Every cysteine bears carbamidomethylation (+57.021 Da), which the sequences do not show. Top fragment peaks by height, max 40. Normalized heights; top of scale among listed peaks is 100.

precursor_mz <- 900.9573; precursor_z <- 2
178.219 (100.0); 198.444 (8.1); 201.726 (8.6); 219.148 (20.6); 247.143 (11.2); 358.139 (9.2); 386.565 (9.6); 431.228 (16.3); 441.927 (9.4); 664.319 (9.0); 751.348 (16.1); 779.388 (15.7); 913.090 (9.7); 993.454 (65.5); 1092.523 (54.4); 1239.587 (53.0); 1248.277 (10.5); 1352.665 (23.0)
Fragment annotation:
  219.148 a2
  247.143 b2
  431.228 b4-H2O
  664.319 y4
  751.348 y5
  993.454 y7
  1092.523 y8
  1239.587 y9
  1352.665 y10
Peptide: FVTTLFVNQSSK(gg)CR 99%
Calculated monoisotopic mass: 1799.8989 Da | Mass error: +0.7 ppm | Share of listed intensity explained: 60% | Cleavages seen: 7 of 13 | Neutral mass: 1799.900 Da | Order taken from the database: F1-V2, N8-Q9, S11-R14

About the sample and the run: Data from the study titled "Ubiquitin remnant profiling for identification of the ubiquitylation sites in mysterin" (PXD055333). Sample organism: Homo sapiens. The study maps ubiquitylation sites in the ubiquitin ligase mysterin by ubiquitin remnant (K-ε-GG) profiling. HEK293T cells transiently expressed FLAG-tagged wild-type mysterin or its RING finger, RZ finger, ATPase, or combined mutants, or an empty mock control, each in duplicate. The sample: strain: HEK293T; material: cells; genotype: mysterin ATPase mutant (K2426A/K2775A) overexpression; extract: K-ε-GG ubiquitin remnant peptide enrichment. Enzymatic digestion was performed using trypsin. Instrument: Orbitrap Fusion Lumos; fragmentation: HCD.